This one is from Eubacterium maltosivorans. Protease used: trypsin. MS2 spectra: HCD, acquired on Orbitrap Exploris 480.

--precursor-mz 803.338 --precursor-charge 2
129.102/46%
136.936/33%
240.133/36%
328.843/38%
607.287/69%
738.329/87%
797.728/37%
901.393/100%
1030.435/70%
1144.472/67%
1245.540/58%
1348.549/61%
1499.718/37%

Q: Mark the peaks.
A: 607.287 (y5), 738.329 (y6), 901.393 (y7), 1030.435 (y8), 1144.472 (y9), 1245.540 (y10), 1348.549 (y11), 240.133 (b3-H2O)

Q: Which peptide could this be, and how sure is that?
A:
1. GSLCTNEYMAEMTR	very strong

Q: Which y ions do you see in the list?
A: y5, y6, y7, y8, y9, y10 and y11.

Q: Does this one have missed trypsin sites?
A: No.

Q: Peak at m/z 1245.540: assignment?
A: m/z 1245.540 is due to y10, that is, the last 10 residues (TNEYMAEMTR), charge 1+.

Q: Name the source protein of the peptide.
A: Ribose 5-phosphate isomerase B (rpiB, A0A4P9C8J3), residues 83 to 96.